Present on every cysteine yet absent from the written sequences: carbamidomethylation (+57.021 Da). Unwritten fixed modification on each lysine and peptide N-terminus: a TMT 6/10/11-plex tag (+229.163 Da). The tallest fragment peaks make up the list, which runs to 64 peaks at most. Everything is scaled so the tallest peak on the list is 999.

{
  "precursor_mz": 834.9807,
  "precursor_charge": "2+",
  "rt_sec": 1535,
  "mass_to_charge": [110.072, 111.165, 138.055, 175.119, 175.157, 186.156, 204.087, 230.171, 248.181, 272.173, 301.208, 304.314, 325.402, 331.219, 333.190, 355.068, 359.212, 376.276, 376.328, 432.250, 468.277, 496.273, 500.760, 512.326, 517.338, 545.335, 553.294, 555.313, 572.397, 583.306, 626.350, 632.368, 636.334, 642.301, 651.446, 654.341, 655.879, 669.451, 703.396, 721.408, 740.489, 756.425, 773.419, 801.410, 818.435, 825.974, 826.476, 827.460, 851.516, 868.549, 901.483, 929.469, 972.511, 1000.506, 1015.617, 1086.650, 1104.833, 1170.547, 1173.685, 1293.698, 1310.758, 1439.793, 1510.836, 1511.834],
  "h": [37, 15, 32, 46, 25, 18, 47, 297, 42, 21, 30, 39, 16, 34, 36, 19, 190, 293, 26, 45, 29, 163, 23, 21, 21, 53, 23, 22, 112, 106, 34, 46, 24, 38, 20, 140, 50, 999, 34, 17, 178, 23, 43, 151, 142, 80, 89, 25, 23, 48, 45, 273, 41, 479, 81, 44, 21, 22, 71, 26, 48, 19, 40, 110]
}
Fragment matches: 376.276 = y_1 +K, 572.397 = y_3 +PV, 669.451 = y_4 +P, 740.489 = y_5 +A, 868.549 = y_6 +Q, 1015.617 = y_7 +F, 1086.650 = y_8 +A, 1173.685 = y_9 +S, 655.879 = y_10(2+) +H, 359.212 = b_1 +E, 496.273 = b_2 +H, 583.306 = b_3 +S, 654.341 = b_4 +A, 801.410 = b_5 +F, 929.469 = b_6 +Q, 1000.506 = b_7 +A, 500.760 = b_7(2+), 851.516 = y_6-17, 636.334 = b_4-18, 331.219 = a_1, 468.277 = a_2, 555.313 = a_3, 626.350 = a_4, 773.419 = a_5, 972.511 = a_7, 825.974 = p-18(2+), 110.072 = immonium H, 230.171 = tag ion, 826.476 = p-18(2+) 13C
Proposed sequence: EHSAFQAPPVK
Posterior probability: 99%
Chemical formula: C71[13C]8H123N17[15N]2O20
Precursor error: +4.0 ppm
Explained intensity: 77%
Bonds covered: 9 of 10
Order not fixed by the main ion series: P9-V10

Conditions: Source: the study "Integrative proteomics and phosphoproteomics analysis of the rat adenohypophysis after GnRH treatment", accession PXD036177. Origin (species): Rattus norvegicus. Experimental condition: material: adenohypophysis; multiplexed conditions: negative control and GnRH (gonadorelin) treated. Digestion protease: trypsin. Acquisition details: instrument Q Exactive HF, fragmentation HCD.